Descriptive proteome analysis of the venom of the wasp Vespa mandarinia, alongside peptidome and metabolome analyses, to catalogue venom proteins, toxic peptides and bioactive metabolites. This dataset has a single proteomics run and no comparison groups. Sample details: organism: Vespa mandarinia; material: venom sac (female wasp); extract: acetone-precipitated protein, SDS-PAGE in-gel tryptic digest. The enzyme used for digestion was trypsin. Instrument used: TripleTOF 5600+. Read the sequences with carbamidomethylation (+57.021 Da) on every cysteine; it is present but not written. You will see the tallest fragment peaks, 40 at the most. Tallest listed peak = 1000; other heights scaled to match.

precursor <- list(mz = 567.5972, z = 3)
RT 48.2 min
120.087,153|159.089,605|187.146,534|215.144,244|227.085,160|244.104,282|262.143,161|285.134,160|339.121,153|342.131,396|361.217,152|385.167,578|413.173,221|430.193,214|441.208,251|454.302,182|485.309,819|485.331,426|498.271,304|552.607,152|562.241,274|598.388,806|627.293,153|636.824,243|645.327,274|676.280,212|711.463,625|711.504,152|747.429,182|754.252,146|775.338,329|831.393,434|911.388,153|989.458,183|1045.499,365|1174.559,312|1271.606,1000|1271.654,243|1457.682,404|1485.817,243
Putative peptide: WGWPEDVWFHVDK (confidence 98%)
Modifications: none | Formula: C84H105N19O20 | Calculated monoisotopic mass: 1699.7783 Da | Precursor error: -5.0 ppm | Cleavages seen: 7 of 12 | Order not shown by the fragments: W1-G2, D6-W8, H10-V11, D12-K13
Explained peaks:
120.087,153 <?>|159.089,605 <immonium W>|187.146,534 <?>|215.144,244 <?>|227.085,160 <?>|244.104,282 <b2>|262.143,161 <y2>|285.134,160 <?>|339.121,153 <?>|342.131,396 <internal PED>|361.217,152 <?>|385.167,578 <?>|413.173,221 <?>|430.193,214 <b3>|441.208,251 <?>|454.302,182 <?>|485.309,819 <?>|485.331,426 <?>|498.271,304 <y4>|552.607,152 <?>|562.241,274 <?>|598.388,806 <?>|627.293,153 <y10-H2O²⁺>|636.824,243 <?>|645.327,274 <y5>|676.280,212 <?>|711.463,625 <?>|711.504,152 <?>|747.429,182 <?>|754.252,146 <?>|775.338,329 <?>|831.393,434 <?>|911.388,153 <?>|989.458,183 <?>|1045.499,365 <y8>|1174.559,312 <y9>|1271.606,1000 <y10>|1271.654,243 <?>|1457.682,404 <y11>|1485.817,243 <?>